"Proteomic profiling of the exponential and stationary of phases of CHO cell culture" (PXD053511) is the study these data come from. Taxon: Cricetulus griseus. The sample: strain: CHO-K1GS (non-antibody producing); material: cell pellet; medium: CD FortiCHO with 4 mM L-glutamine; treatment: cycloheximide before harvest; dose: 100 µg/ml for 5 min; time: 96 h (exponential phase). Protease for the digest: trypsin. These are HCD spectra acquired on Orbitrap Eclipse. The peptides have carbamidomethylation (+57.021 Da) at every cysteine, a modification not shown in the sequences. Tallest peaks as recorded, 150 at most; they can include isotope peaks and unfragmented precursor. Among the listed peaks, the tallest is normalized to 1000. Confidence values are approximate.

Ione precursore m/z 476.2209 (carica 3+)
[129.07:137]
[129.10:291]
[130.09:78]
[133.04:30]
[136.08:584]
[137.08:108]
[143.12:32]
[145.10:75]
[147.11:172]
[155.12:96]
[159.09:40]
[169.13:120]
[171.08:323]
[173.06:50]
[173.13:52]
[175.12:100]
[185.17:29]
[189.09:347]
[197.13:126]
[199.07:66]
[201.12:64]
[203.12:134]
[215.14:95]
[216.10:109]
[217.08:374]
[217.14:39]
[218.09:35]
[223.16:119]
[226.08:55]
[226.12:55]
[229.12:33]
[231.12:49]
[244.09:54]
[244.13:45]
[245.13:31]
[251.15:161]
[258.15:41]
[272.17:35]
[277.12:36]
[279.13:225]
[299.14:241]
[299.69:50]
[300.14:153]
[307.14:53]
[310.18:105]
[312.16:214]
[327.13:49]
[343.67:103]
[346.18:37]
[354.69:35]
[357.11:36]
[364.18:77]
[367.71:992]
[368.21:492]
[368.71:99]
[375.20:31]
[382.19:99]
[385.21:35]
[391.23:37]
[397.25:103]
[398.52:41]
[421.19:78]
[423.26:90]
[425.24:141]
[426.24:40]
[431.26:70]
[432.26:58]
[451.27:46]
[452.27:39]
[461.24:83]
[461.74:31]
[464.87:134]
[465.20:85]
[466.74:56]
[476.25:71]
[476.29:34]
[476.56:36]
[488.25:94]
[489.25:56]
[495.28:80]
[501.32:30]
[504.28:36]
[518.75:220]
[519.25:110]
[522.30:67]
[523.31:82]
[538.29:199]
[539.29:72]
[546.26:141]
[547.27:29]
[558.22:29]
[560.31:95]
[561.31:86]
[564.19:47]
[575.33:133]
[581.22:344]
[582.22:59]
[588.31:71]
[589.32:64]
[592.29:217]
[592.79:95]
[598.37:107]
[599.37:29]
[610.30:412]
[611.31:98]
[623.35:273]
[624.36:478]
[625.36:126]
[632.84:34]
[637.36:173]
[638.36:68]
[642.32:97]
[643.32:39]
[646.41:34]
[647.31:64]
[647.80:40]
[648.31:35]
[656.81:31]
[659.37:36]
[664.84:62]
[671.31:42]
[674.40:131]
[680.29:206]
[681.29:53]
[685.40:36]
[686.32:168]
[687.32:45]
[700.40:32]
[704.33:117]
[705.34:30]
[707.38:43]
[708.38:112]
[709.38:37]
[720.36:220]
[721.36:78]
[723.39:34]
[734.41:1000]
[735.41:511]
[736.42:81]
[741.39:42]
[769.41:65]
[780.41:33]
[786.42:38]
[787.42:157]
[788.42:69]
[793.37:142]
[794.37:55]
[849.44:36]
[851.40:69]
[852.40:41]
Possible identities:
1. NEFDKLVCNCK	fairly high, 90%
Mods: only the fixed ones | Precursor error: +2.0 ppm | Share of listed intensity explained: 15% | Bond coverage: 10 of 10 | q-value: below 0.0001 | Order taken from the database: none
Interpreted peaks: y4 = 581.22 | y1-18 = 129.10 | y8^2 = 518.75 | y9^2 = 592.29 | y5 = 680.29 | y1 = 147.11 | y6 = 793.37 | y8^2 M+1 = 519.25 | a2 = 216.10 | y9^2 M+1 = 592.79 | y7^2 = 461.24 | y1-17 = 130.09 | y3 = 421.19 | y4 M+1 = 582.22 | b2-18 = 226.08 | y6 M+1 = 794.37 | b2 = 244.09 | y2 = 307.14 | y5 M+1 = 681.29 | y4-17 = 564.19 | y10-18^2 = 647.80 | y7^2 M+1 = 461.74 | y10^2 = 656.81 | imm(C(cam)) = 133.04
Likely also present: HIMIDLGTGNNNK (3+, m/z 476.24): b2 = 251.15 | y3 = 375.20 | b3 = 382.19 | y4 = 489.25 | b4 = 495.28 | y5 = 546.26 | b5 = 610.30 | y6 = 647.31 | y7 = 704.33 | b6 = 723.39 | b7 = 780.41